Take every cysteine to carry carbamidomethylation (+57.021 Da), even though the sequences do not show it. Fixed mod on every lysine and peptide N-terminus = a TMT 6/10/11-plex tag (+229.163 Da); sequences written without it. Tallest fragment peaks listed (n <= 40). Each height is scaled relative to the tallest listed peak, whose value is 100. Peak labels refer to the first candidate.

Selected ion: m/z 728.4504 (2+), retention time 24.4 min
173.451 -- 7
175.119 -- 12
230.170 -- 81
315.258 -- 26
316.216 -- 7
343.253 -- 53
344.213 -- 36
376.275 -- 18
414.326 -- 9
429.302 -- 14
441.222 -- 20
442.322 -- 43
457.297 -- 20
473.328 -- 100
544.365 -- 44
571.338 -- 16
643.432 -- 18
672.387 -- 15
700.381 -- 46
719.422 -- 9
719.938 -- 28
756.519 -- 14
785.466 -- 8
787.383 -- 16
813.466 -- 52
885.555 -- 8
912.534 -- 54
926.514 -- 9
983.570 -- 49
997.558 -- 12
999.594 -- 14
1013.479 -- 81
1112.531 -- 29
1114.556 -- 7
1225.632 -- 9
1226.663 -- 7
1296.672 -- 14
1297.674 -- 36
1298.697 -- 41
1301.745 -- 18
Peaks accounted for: 376.275 [y1+] | 473.328 [y2+] | 544.365 [y3+] | 643.432 [y4+] | 756.519 [y5+] | 885.555 [y6+] | 999.594 [y7+] | 344.213 [b1+] | 457.297 [b2+] | 571.338 [b3+] | 700.381 [b4+] | 813.466 [b5+] | 912.534 [b6+] | 983.570 [b7+] | 316.216 [a1+] | 429.302 [a2+] | 672.387 [a4+] | 785.466 [a5+] | 719.938 [precursor-NH3++] | 230.170 [cleaved tag]
Leading candidate: NINELVAPK (0.99)
Formula: C60[13C]8H116N14[15N]2O18
Monoisotopic mass: 1454.8863 Da
Error: -0.0 ppm
Residues the ladder does not order: none

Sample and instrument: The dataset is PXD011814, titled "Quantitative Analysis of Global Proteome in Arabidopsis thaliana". The sample is from Arabidopsis thaliana. Sample details: material: seedling. Cleavage enzyme: trypsin. Instrument = Q Exactive; fragmentation = HCD.